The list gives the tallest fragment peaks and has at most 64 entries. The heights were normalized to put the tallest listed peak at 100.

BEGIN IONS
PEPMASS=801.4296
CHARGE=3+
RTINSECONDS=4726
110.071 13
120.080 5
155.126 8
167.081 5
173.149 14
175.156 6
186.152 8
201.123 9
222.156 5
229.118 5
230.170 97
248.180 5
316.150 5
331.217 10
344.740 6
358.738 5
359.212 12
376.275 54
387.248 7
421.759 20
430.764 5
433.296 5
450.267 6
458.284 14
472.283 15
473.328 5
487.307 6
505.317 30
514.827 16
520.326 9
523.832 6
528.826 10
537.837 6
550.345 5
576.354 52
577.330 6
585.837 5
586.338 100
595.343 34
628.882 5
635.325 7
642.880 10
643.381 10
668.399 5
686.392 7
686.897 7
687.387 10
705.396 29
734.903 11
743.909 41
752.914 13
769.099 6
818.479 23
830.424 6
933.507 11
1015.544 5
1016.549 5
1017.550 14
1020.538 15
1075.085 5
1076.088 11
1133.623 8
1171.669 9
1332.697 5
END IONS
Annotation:
376.275 → y1 +K(tmt)
505.317 → y2 +E
576.354 → y3 +A
705.396 → y4 +E
818.479 → y5 +L
933.507 → y6 +D
1020.538 → y7 +S
1133.623 → y8 +L
359.212 → b1 +(tmt)-E
358.738 → b2++ +K(tmt)
387.248 → b3++ +G
635.325 → b7++
487.307 → y2-H2O
687.387 → y4-H2O
421.759 → b4-H3PO4++
472.283 → b5-H3PO4++
528.826 → b6-H3PO4++
1171.669 → b7-H3PO4
586.338 → b7-H3PO4++
642.880 → b8-H3PO4++
686.392 → b9-H3PO4++
743.909 → b10-H3PO4++
331.217 → a1
201.123 → internal LS
229.118 → internal LD
316.150 → internal DLS
230.170 → tag ion
643.381 → b8-H3PO4++ 13C
686.897 → b9-H3PO4++ 13C
What it could be:
  (tmt)-EK(tmt)GS(ph)TLDLSDLEAEK(tmt) 75%
  (tmt)-EK(tmt)GST(ph)LDLSDLEAEK(tmt) 20%
The site of the modification is ambiguous.
Source protein: Stearoyl-CoA desaturase (SCD, O00767)
Protein positions: 195-209
Protein's organism: Homo sapiens

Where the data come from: Organism: Homo sapiens. The sample: strain: HuCCT1; material: biliary tract cancer cells; extract: IMAC phosphopeptide enrichment. Digested with trypsin. Which instrument? Q Exactive.